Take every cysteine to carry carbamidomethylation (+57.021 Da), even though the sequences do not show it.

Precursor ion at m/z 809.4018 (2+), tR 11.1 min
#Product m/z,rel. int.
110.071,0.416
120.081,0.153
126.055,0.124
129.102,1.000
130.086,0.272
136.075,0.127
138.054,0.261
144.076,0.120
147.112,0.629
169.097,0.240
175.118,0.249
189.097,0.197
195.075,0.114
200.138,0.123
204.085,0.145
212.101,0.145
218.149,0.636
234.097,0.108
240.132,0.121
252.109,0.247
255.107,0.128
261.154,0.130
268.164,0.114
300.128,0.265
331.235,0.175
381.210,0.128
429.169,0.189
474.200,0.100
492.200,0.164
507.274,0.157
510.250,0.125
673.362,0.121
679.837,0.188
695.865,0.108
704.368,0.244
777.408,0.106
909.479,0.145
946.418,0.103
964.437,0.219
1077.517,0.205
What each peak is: 147.11 y1 | 261.15 y2 | 673.36 y7 | 909.48 y9 | 252.11 b3 | 129.10 y1-H2O | 130.09 y1-NH3 | 234.10 b3-H2O | 300.13 internal-NAN | 110.07 imm H
Peptide call: GGHSGAEIHVGLGNANK - probable, 90%
Modified residues: none
Formula: C67H108N24O23
Precursor mass error: -7.9 ppm
Share of listed intensity explained: 39%
Cleavages seen: 5 of 16
Measured neutral mass: 1616.789 Da

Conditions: Proteins were proteolysed with trypsin. The fragmentation method was HCD, and the measurements were made on Q Exactive HF.